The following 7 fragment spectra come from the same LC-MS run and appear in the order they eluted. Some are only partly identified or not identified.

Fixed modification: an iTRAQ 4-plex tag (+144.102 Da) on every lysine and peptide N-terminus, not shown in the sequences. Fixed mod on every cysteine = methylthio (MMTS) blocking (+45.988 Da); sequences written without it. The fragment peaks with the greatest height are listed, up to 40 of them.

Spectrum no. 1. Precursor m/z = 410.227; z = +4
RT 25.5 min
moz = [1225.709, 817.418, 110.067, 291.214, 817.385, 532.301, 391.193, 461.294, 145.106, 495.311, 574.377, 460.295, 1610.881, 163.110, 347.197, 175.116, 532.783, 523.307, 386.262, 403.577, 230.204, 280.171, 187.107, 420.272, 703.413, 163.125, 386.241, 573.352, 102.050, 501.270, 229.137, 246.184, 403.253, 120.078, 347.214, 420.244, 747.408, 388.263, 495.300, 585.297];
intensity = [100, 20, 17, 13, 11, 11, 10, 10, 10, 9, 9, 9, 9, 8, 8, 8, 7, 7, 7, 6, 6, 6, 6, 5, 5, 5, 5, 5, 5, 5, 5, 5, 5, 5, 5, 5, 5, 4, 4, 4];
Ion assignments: none
Suggested sequence: unidentified

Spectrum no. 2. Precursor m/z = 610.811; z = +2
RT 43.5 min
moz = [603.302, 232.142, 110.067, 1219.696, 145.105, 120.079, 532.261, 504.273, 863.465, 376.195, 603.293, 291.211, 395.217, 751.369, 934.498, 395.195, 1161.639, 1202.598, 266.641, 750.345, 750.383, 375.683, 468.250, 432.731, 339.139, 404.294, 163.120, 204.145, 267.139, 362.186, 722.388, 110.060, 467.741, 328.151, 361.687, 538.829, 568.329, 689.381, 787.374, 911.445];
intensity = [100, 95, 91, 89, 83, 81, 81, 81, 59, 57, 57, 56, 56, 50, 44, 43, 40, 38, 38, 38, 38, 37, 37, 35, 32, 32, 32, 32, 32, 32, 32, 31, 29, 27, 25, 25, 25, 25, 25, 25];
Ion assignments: none
Suggested sequence: no confident match

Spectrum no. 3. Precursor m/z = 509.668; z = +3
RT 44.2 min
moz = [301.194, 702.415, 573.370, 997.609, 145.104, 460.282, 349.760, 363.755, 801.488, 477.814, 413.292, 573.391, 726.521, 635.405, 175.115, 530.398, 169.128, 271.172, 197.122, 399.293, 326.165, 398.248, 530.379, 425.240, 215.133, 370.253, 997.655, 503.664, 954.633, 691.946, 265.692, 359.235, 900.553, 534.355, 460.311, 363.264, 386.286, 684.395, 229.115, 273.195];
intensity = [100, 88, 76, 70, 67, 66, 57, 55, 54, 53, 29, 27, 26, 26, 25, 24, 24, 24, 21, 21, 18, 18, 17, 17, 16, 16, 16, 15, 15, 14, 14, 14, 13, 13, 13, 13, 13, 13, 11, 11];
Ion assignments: none
Suggested sequence: unknown

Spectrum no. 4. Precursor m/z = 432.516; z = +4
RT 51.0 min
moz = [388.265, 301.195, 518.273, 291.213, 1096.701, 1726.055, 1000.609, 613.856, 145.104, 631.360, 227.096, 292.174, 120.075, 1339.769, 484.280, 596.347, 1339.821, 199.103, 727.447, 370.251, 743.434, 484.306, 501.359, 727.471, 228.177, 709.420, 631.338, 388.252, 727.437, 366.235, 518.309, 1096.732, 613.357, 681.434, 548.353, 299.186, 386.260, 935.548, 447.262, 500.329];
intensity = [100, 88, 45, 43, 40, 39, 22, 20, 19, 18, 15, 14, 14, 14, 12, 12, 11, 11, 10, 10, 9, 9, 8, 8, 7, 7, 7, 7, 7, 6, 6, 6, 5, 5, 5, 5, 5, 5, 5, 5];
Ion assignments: 291.213 = y1; 388.265 = y2; 501.359 = y3; 727.447 = y5; 500.329 = y6(2+); 1096.701 = y7; 366.235 = y7(3+); 292.174 = b1; 518.273 = b3; 631.360 = b4; 1000.609 = b6; 613.856 = b8(2+); 1339.769 = b9; 613.357 = b4-H2O
Suggested sequence: FPEIPKPELPK
Assignment confidence: high, 95%
Runners-up: -
Modifications: only the fixed ones

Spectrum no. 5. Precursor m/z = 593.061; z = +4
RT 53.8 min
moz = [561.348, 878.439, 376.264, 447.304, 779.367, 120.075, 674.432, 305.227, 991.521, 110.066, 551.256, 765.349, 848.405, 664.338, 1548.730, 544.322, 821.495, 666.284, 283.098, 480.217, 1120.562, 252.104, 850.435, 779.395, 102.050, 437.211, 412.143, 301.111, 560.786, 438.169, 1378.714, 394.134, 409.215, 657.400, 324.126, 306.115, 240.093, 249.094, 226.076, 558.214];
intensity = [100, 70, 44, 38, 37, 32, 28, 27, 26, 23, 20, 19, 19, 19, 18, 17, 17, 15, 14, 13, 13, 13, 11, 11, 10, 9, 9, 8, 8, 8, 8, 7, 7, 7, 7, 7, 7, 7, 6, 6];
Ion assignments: 561.348 = y4; 544.322 = y4-NH3
Suggested sequence: YGLTVDNTIDARMVDVNGK
Assignment confidence: very low, 20%
Runners-up: NVDVIFESDEQQEKEK (very low, 20%)
The fragments do not clearly separate these candidates.

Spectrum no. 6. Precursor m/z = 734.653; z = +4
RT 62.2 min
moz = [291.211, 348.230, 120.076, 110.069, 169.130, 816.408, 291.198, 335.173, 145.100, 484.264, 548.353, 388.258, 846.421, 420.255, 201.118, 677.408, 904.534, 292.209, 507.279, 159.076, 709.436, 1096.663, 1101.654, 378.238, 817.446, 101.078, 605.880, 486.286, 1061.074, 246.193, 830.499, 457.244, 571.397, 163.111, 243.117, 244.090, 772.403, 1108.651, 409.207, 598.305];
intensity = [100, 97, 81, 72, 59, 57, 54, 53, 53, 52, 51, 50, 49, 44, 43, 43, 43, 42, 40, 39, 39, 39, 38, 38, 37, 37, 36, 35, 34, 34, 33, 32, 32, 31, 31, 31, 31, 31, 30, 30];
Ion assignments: none
Suggested sequence: unidentified

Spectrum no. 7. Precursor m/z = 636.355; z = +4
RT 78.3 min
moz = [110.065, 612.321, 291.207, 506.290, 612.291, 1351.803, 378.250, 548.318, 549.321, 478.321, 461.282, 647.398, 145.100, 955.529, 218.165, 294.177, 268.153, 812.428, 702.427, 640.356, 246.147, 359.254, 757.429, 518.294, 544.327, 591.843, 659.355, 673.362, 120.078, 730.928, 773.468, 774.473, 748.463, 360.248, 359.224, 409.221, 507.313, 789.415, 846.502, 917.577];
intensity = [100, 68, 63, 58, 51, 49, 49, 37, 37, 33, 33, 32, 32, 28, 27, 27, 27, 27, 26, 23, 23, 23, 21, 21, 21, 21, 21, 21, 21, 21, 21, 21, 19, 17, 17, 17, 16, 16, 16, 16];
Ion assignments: none
Suggested sequence: none found

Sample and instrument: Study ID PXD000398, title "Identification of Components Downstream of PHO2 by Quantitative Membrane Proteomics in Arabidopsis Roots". Taxon: Arabidopsis thaliana. Experimental condition: material: root; fraction: SCX fraction 48. Peptides were generated by digestion with trypsin. Source instrument: TripleTOF 5600.